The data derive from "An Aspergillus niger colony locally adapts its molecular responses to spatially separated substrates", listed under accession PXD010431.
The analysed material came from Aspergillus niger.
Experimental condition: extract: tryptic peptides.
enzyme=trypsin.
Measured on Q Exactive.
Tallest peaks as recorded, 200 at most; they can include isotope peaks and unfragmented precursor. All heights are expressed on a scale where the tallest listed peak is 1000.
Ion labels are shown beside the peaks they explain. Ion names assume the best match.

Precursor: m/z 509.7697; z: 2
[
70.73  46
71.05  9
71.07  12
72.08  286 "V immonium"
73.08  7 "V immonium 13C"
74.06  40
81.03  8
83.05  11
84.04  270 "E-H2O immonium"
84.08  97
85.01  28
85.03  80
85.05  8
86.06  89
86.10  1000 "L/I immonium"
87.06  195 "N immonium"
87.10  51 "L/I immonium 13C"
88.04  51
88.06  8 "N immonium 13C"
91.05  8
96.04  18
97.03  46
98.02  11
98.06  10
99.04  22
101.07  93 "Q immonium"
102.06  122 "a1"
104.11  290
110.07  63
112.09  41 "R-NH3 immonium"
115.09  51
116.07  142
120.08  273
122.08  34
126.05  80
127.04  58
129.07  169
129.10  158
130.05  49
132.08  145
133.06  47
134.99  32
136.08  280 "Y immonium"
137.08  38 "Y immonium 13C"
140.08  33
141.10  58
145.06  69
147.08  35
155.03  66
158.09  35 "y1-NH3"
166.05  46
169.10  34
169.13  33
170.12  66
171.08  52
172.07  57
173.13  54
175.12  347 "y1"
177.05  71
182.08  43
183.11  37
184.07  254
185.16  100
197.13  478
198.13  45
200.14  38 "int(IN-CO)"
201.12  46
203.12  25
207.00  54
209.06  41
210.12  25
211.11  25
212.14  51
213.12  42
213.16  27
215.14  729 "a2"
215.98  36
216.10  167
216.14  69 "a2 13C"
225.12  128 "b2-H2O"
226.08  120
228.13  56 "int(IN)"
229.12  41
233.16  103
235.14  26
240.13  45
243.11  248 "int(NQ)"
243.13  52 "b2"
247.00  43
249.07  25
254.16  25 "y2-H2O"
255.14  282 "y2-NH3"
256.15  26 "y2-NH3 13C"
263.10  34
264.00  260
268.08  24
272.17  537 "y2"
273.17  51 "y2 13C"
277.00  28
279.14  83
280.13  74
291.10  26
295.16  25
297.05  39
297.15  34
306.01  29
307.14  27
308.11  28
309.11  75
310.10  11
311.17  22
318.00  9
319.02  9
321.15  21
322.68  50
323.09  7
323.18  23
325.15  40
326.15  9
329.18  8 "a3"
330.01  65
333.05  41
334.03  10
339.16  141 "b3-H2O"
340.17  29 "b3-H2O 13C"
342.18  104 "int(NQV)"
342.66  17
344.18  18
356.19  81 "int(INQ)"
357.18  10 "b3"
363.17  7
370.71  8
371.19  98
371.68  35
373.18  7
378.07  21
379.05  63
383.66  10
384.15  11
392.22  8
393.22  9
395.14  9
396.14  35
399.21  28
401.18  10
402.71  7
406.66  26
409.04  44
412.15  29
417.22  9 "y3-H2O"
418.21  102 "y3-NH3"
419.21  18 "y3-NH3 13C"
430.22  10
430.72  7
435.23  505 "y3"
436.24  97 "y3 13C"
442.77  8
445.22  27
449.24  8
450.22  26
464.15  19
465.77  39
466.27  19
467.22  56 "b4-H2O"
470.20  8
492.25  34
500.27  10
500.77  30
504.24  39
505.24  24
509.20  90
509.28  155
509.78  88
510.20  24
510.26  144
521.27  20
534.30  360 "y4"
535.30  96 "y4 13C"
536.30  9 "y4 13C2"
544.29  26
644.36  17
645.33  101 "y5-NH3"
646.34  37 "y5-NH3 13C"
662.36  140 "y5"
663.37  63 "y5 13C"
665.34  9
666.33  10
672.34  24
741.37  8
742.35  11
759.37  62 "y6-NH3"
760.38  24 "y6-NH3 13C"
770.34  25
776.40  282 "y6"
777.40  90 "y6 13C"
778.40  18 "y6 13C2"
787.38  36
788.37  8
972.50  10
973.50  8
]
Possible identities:
  EINQVYPR, probability 99%
Formula: C45H71N13O14 | Monoisotopic mass: 1017.5243 Da | Intensity explained: 50% | Bond coverage: 6 of 7 | Neutral mass: 1017.525 Da | Order not fixed by the main ion series: E1-I2